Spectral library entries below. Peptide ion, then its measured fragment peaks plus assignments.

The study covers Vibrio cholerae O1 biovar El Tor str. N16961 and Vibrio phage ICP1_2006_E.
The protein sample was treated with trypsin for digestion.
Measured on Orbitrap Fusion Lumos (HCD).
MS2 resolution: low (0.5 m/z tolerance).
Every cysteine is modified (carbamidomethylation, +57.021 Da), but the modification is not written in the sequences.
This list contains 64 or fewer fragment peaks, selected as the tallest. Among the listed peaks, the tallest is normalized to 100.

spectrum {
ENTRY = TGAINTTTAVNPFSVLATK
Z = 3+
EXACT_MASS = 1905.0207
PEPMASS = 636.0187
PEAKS
147.03|7 [y1]
159.06|18 [b2]
184.10|8
185.06|6
195.14|6
215.96|9
217.06|14
230.10|8 [b3 or y2-H2O]
239.04|100
240.05|19
245.05|7
248.06|6 [y2]
251.08|6
255.11|7
265.98|7
284.18|8
288.13|6
291.97|15
293.98|7
294.96|13
297.03|7
299.05|6
309.29|8
312.11|8
315.09|6
316.08|6
319.34|8
321.03|6
332.03|7
336.95|7
358.90|6
362.51|9
365.00|9
369.97|11
382.09|9
384.11|13
385.09|8
392.91|7
397.13|9
403.33|7
407.54|9
410.12|8
415.99|7 [b9^2]
426.02|9
432.02|14 [y4]
433.13|8
444.69|8
489.36|7
523.11|7
528.99|8
529.98|39
531.11|6
536.18|11
557.99|10 [b6]
560.18|7
586.21|10
592.12|10
600.16|8 [y6-H2O]
601.06|8
618.17|34 [y6]
619.15|9 [y6 iso1]
766.38|7
862.34|13 [y8]
863.37|11
}
Reliability: 0.99